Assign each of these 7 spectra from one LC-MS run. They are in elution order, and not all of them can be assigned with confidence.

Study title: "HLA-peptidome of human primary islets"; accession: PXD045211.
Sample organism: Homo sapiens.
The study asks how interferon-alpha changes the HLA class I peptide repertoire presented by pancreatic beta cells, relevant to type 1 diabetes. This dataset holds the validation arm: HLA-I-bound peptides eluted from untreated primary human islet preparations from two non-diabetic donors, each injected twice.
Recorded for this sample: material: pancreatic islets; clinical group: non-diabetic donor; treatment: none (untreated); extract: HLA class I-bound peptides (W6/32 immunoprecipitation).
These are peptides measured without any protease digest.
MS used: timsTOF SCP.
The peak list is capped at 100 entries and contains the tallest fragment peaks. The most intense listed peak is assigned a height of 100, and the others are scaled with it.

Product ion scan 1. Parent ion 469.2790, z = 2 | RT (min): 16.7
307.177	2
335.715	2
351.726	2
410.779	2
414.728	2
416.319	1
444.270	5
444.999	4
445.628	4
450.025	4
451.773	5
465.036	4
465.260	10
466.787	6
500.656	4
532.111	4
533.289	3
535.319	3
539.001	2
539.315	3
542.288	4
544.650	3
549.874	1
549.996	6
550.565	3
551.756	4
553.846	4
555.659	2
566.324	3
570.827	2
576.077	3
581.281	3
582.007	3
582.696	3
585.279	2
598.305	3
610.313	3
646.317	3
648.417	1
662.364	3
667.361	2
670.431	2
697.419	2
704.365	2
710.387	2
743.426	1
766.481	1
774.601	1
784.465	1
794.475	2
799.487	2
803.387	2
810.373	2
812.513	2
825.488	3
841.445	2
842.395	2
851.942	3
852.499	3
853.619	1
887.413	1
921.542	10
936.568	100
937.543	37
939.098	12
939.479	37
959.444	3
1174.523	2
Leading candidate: unidentified

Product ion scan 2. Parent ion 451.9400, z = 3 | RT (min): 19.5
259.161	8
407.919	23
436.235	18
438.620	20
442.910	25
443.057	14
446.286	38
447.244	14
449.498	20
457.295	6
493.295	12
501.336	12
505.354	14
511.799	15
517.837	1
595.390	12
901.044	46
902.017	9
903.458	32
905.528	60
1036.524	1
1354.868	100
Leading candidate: unassigned

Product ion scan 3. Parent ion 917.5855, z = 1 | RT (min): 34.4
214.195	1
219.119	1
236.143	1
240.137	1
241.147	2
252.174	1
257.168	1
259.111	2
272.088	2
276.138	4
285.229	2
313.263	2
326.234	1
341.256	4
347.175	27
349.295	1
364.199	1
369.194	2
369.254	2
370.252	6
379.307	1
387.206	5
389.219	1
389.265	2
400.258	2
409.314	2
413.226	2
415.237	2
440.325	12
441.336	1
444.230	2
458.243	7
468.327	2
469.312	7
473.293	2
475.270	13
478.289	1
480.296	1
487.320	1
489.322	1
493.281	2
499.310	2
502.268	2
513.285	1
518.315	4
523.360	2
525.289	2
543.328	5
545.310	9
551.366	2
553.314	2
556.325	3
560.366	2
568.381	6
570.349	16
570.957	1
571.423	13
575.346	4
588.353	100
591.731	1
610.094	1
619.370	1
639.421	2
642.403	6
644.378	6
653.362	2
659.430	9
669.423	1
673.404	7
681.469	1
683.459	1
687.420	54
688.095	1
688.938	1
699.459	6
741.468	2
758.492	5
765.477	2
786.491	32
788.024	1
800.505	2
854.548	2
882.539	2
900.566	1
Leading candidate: AFQKIVVL [95%]
Modifications: none
Precursor mass error: +4.0 ppm
Interpreted peaks:
| m/z | ion |
|---|---|
| 588.353 | b5+ |
| 687.420 | b6+ |
| 786.491 | b7+ |
| 347.175 | b3+ |
| 570.349 | b5-H2O+ |
| 571.423 | y5+ |
| 475.270 | b4+ |
| 440.325 | int. KIVV |
| 659.430 | a6+ |
| 458.243 | b4-NH3+ |
| 469.312 | int. QKIV |
| 370.252 | int. QKI |
| 758.492 | a7+ |
| 341.256 | int. KIV |
| 276.138 | int. FQ |
| 560.366 | a5+ |
| 900.566 | parent-NH3+ |
| 441.336 | int. KIVV isotope |
| 219.119 | b2+ |
| 669.423 | b6-H2O+ |

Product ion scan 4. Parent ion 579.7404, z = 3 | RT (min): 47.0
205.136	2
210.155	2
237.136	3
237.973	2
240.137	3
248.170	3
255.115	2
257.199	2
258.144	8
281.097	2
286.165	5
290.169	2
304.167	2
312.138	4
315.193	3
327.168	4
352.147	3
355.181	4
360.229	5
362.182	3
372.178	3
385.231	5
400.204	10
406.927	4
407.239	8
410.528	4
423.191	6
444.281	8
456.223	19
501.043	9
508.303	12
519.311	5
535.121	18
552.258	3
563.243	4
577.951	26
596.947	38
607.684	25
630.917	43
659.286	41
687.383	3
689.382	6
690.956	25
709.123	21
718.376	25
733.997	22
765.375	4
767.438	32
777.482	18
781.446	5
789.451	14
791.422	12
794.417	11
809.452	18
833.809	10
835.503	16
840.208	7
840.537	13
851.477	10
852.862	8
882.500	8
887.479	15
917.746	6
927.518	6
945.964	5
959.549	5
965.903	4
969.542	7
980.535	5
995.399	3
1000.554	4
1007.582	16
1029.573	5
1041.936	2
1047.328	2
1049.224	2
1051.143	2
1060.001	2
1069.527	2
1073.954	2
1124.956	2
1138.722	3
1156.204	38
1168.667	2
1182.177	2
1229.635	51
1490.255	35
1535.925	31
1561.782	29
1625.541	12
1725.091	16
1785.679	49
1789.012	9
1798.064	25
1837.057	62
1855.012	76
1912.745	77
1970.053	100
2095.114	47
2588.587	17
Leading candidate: no reliable match

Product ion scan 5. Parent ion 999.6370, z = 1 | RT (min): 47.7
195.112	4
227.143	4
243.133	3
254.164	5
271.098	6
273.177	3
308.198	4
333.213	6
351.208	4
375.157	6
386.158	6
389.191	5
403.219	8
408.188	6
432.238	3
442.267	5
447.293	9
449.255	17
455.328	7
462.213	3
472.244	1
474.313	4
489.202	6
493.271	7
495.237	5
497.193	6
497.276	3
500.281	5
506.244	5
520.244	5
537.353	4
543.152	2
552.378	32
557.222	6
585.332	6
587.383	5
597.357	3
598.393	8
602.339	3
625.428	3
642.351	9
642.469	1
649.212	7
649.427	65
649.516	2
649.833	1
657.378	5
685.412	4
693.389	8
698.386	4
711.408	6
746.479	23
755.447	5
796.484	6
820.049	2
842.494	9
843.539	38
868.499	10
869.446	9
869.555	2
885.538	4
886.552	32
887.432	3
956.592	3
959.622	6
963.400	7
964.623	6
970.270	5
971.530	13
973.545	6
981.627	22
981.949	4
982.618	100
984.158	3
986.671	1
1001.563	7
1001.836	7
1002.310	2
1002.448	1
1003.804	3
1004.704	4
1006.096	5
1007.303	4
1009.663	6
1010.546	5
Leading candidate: RPPPPPLLL [95%]
Modifications: none
Precursor mass error: +2.0 ppm
Interpreted peaks:
| m/z | ion |
|---|---|
| 982.618 | parent-NH3+ |
| 649.427 | y6+ |
| 843.539 | y8+ |
| 552.378 | y5+ |
| 746.479 | y7+ |
| 981.627 | parent-H2O+ |
| 642.351 | b6+ |
| 455.328 | y4+ |
| 254.164 | b2+ |
| 755.447 | b7+ |
| 351.208 | b3+ |
| 195.112 | int. PP |
| 308.198 | int. PPL |

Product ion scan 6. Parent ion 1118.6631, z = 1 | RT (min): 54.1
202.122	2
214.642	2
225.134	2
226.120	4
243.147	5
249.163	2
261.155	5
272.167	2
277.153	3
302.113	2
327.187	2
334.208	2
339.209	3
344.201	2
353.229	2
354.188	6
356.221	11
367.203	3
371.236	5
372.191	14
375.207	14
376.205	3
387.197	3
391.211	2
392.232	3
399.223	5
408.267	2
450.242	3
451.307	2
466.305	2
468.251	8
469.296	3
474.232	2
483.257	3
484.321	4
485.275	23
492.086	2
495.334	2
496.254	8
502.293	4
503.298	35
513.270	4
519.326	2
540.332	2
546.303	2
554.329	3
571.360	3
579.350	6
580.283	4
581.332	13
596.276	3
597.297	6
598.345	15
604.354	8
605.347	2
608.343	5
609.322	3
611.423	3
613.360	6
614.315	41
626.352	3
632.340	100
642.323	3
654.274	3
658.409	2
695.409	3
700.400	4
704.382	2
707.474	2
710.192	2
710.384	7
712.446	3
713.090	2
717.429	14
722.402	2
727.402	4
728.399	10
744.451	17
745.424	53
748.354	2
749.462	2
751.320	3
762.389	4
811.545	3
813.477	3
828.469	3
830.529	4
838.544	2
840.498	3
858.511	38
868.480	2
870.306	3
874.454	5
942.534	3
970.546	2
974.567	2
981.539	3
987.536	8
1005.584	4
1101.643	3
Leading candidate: FLNKEILEL [95%]
Modifications: none
Precursor mass error: +15.7 ppm
Interpreted peaks:
| m/z | ion |
|---|---|
| 632.340 | b5+ |
| 745.424 | b6+ |
| 858.511 | b7+ |
| 503.298 | b4+ |
| 485.275 | int. LNKE |
| 744.451 | y6+ |
| 598.345 | y5-H2O+ |
| 717.429 | a6+ |
| 372.191 | int. NKE |
| 375.207 | b3+ |
| 356.221 | y3-H2O+ |
| 728.399 | b6-NH3+ |
| 604.354 | a5+ |
| 243.147 | int. NK |
| 376.205 | b3+ isotope |
| 469.296 | y4-H2O+ |
| 840.498 | b7-H2O+ |
| 605.347 | a5+ isotope |

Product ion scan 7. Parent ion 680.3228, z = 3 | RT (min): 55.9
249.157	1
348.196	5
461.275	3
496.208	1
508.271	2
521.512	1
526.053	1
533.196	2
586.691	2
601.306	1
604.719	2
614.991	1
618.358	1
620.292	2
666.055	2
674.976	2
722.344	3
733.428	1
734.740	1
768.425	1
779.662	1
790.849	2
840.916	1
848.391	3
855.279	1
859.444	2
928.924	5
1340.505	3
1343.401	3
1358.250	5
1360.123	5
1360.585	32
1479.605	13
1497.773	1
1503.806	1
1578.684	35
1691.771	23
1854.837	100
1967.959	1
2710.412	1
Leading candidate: no confident match